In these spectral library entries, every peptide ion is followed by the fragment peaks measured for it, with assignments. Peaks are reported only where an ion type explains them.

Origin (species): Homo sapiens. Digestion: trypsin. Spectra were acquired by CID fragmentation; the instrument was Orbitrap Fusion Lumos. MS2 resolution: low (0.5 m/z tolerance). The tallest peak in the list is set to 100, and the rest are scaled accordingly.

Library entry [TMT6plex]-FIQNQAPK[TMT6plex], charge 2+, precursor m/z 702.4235
[349.20, 5] a1, [376.26, 20] y1, [377.25, 28] b1, [462.41, 11] a2, [473.32, 100] y2,
[474.19, 6] y2 iso1, [490.36, 23] b2, [491.19, 3] b2 iso1, [544.37, 24] y3, [545.34, 3] y3 iso1,
[618.37, 27] b3, [654.42, 3] y4-H2O, [655.34, 8] y4-NH3, [672.45, 11] y4, [693.81, 57] prec-H2O²⁺,
[732.46, 17] b4, [769.42, 4] y5-NH3, [786.51, 25] y5, [832.50, 9] a5, [860.46, 49] b5,
[861.42, 6] b5 iso1, [896.55, 4] y6-H2O, [897.49, 17] y6-NH3, [898.49, 3] y6-NH3 iso1, [903.51, 9] a6,
[914.56, 30] y6, [915.66, 4] y6 iso1, [931.51, 80] b6, [1027.59, 29] y7, [1028.78, 3] y7 iso1
Estimated confidence: confident

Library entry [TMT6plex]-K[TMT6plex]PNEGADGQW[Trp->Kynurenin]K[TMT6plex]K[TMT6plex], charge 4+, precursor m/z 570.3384
[294.15, 26] b1²⁺, [376.32, 9] y1, [528.47, 8] b6²⁺, [554.92, 100] y5²⁺, [585.75, 61] b7²⁺,
[587.38, 29] b1, [612.38, 11] y6²⁺, [647.86, 7] y7²⁺, [676.54, 55] y8²⁺, [741.03, 7] y9²⁺,
[798.12, 10] y10²⁺, [846.63, 72] y11²⁺
Estimated confidence: probable